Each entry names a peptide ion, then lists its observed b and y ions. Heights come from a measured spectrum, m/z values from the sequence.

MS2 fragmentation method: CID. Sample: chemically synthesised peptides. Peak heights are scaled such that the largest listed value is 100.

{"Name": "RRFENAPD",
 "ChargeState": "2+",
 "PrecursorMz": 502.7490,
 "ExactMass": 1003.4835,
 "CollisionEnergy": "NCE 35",
 "mz": [231.098,295.164,302.135,313.210,352.185,387.704,416.178,424.698,436.230,460.278,589.320,692.289,703.363,774.401,848.390],
 "intensity": [100,38,11,13,71,74,4,2,95,11,12,2,9,10,3],
 "ion": ["y2","b4^2","y3","b2","b5^2","b6^2","y4","y7^2","b7^2","b3","b4","y6","b5","b6","y7"]}

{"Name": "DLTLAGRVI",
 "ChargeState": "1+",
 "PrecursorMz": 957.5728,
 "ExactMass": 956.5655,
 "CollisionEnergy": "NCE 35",
 "mz": [330.166,514.287,515.330,628.414,727.410,729.462,826.478,842.546],
 "intensity": [2,3,2,2,22,7,10,100],
 "ion": ["b3","b5","y5","y6","b7","y7","b8","y8"]}

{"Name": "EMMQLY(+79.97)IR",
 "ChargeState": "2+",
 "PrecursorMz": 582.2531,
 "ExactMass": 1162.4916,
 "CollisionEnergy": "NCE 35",
 "mz": [175.119,261.090,288.203,322.662,386.691,392.131,452.212,517.732,520.189,531.233,633.273,644.317,772.375,876.303,903.416,989.387,1034.456],
 "intensity": [12,12,57,1,17,12,55,13,20,100,13,77,18,17,28,14,10],
 "ion": ["y1","b2","y2","y4^2","y5^2","b3","y6^2","y7^2","b4","y3","b5","y4","y5","b6","y6","b7","y7"]}

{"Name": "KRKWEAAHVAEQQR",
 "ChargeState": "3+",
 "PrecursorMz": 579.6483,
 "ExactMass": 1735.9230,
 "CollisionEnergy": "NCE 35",
 "mz": [280.643,285.203,300.192,364.714,365.696,400.232,413.298,434.225,435.751,469.744,504.280,505.262,553.815,560.279,569.784,599.378,631.316,653.854,662.823,717.884,726.871,728.420,730.384,799.457,804.921,867.443,870.494,938.480,1007.553],
 "intensity": [3,4,1,1,2,3,3,41,13,7,95,28,100,8,9,3,78,2,4,4,11,20,74,8,4,11,24,3,2],
 "ion": ["y4^2","b2","b4^2","b5^2","y6^2","b6^2","b3","y7^2","b7^2","y8^2","b8^2","y9^2","b9^2","y4","y10^2","b4","y5","b11^2","y11^2","b12^2","y12^2","b5","y6","b6","y13^2","y7","b7","y8","b8"]}

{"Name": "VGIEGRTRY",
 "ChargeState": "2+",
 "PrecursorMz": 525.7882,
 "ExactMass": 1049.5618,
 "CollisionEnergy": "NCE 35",
 "mz": [157.097,270.181,298.169,326.680,338.182,357.201,391.201,399.224,435.251,439.230,447.743,456.245,476.254,595.331,652.353,713.394,781.395,894.479,951.501],
 "intensity": [3,9,2,100,23,3,14,14,3,10,32,3,48,4,19,18,9,19,2],
 "ion": ["b2","b3","y4^2","y5^2","y2","b7^2","y6^2","b4","b8^2","y3","y7^2","b5","y8^2","y4","y5","b7","y6","y7","y8"]}

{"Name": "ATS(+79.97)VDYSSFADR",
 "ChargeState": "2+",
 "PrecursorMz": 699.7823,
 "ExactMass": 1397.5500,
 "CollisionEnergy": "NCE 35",
 "mz": [290.146,340.090,341.661,361.183,423.193,439.159,480.707,508.251,554.186,595.283,613.740,664.264,682.315,717.249,804.281,845.379,891.313,960.406,1038.382,1059.474,1109.419,1224.446,1226.473],
 "intensity": [8,4,41,16,1,2,2,22,20,39,6,10,100,4,2,50,1,95,1,14,2,4,6],
 "ion": ["y2","b3","y6^2","y3","y7^2","b4","y8^2","y4","b5","y5","y10^2","y11^2","y6","b6","b7","y7","b8","y8","b9","y9","b10","b11","y10"]}

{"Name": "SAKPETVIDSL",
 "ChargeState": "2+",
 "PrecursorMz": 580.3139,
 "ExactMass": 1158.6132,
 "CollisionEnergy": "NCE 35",
 "mz": [219.134,287.171,334.161,357.195,413.737,447.245,471.251,501.279,513.267,514.767,536.798,546.313,614.314,647.361,713.383,776.404,826.467,873.456,941.494,1001.551,1028.526],
 "intensity": [22,12,27,3,10,27,24,12,14,100,13,8,11,6,56,1,80,38,42,10,13],
 "ion": ["y2","b3","y3","b7^2","b8^2","y4","b9^2","y9^2","b5","b10^2","y10^2","y5","b6","y6","b7","y7","b8","y8","b9","y9","b10"]}

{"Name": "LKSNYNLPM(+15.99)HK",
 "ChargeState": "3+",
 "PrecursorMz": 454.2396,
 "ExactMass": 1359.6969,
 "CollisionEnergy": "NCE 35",
 "mz": [147.113,242.186,264.634,284.172,303.666,321.176,329.218,360.687,378.197,417.229,431.207,443.261,459.729,516.750,528.260,539.273,560.266,606.325,607.803,624.314,641.344,720.367,755.387,833.452],
 "intensity": [2,8,8,2,1,4,3,9,3,11,3,12,3,4,80,1,100,5,13,19,7,16,3,3],
 "ion": ["y1","b2","y4^2","y2","b5^2","y5^2","b3","b6^2","y6^2","b7^2","y3","b4","y7^2","y8^2","y4","b9^2","y9^2","b5","b10^2","y10^2","y5","b6","y6","b7"]}

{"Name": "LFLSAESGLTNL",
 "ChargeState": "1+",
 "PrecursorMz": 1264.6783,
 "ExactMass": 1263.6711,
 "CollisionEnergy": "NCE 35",
 "mz": [517.298,532.313,604.330,661.356,733.373,748.388,804.410,805.409,891.442,918.493,1004.526,1019.541,1133.584,1151.594],
 "intensity": [1,2,15,14,13,13,14,39,17,100,23,92,70,5],
 "ion": ["y5","b5","y6","b6","y7","b7","y8","b8","y9","b9","y10","b10","b11","y11"]}

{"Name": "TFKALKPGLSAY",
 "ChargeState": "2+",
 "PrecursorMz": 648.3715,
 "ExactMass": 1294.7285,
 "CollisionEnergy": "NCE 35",
 "mz": [249.123,253.118,340.150,377.218,422.258,424.747,448.255,478.800,510.256,522.316,524.313,557.835,561.340,597.848,607.309,689.434,735.404,786.487,843.509,848.488,919.525,956.593,1043.625,1047.620,1114.662],
 "intensity": [4,2,1,7,1,2,25,3,1,8,100,59,50,8,55,20,36,2,2,46,84,11,4,18,9],
 "ion": ["b2","y2","y3","b3","b8^2","y8^2","b4","b9^2","y5","b10^2","y10^2","b11^2","b5","y11^2","y6","b6","y7","b7","b8","y8","y9","b9","b10","y10","b11"]}

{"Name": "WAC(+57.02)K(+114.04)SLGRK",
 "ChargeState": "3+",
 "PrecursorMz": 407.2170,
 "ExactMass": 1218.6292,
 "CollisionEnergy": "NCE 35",
 "mz": [237.163,258.124,280.679,360.235,374.166,418.154,430.708,459.219,473.319,481.764,517.282,537.269,560.352],
 "intensity": [2,8,4,18,2,3,2,2,12,100,69,21,5],
 "ion": ["y4^2","b2","y5^2","y3","b5^2","b3","b6^2","b7^2","y4","y7^2","y8^2","b8^2","y5"]}

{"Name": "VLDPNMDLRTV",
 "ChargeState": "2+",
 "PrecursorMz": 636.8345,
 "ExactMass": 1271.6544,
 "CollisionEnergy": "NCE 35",
 "mz": [213.160,219.134,328.187,375.235,424.718,425.239,473.245,488.319,527.771,530.758,539.282,578.295,587.300,603.346,670.323,734.387,785.350,848.429,898.434,945.482,1054.535,1060.509,1155.583,1173.593],
 "intensity": [14,7,34,18,2,5,87,21,10,100,3,66,16,24,10,8,8,5,10,82,9,67,3,2],
 "ion": ["b2","y2","b3","y3","y7^2","b4","y8^2","y4","b9^2","y9^2","b5","b10^2","y10^2","y5","b6","y6","b7","y7","b8","y8","b9","y9","b10","y10"]}

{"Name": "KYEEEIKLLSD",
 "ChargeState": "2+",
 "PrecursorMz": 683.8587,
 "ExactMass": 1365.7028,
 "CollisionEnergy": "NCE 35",
 "mz": [221.077,292.166,334.161,409.237,421.208,447.245,460.740,517.282,538.280,550.251,573.824,575.340,617.340,619.811,688.424,792.377,817.467,920.472,946.509,1033.556,1075.552,1146.641,1238.615],
 "intensity": [14,11,9,1,11,8,3,30,8,16,84,43,29,7,10,100,20,50,24,44,35,28,54],
 "ion": ["y2","b2","y3","y7^2","b3","y4","b7^2","b8^2","y9^2","b4","b9^2","y5","b10^2","y10^2","y6","b6","y7","b7","y8","b8","y9","b9","y10"]}